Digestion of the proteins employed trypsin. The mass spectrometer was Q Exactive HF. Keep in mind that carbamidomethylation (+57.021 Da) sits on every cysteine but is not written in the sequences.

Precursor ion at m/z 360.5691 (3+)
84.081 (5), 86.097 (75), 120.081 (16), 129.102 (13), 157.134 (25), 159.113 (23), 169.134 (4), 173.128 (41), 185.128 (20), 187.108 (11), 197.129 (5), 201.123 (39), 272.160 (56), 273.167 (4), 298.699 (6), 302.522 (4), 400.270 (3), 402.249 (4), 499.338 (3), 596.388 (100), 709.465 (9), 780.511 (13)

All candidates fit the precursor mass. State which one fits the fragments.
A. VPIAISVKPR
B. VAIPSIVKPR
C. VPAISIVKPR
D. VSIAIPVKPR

D, namely VSIAIPVKPR. The matched b and y ions number 3 for A, 2 for B, 3 for C and 7 for D.

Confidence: 0.99
Fragment ions:
596.388 → y5
86.097 → immonium L/I
272.160 → internal-SIA
173.128 → internal-SI-CO
201.123 → internal-SI
157.134 → internal-IA-CO
159.113 → a2
185.128 → internal-IA
780.511 → y7
187.108 → b2
709.465 → y6
298.699 → y5^2
84.081 → immonium K-NH3
197.129 → internal-PV
169.134 → internal-PV-CO
499.338 → y4
400.270 → y3